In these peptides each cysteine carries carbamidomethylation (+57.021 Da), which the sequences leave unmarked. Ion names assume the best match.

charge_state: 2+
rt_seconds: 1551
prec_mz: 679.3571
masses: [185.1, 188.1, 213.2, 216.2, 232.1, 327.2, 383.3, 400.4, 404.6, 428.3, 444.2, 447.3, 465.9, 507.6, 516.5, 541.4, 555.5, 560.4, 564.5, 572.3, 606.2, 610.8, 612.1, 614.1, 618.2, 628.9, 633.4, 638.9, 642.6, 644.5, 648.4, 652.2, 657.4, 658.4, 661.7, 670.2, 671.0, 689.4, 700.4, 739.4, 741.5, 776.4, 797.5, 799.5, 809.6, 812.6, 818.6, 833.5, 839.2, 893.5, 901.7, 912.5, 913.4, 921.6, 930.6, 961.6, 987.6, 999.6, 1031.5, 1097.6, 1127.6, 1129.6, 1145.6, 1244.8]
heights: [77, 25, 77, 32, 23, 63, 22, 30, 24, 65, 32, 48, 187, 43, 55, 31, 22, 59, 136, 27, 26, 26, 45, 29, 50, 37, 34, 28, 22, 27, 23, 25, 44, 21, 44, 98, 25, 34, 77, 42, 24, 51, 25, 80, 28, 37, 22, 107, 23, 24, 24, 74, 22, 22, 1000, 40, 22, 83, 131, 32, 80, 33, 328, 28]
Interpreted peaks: 185.1 a2; 213.2 b2; 327.2 b3; 400.4 a4; 428.3 b4; 447.3 y4; 465.9 y9^2+; 560.4 y5; 564.5 y11-H2O^2+ or b6-H2O; 670.2 parent-H2O^2+; 689.4 y6; 776.4 y7; 833.5 y8; 893.5 b9-H2O; 912.5 y9-H2O; 930.6 y9; 1031.5 y10; 1127.6 y11-H2O; 1145.6 y11; 1244.8 y12
Ranking: {"IVNTPGSEITGNR": 0.99}
Chemical formula: C56H96N18O21
Explained intensity: 65%
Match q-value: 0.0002

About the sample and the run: Digestion enzyme: trypsin. The experiment used Orbitrap Fusion Lumos as its mass spectrometer. The fragment scans are low resolution (about ±0.5 m/z).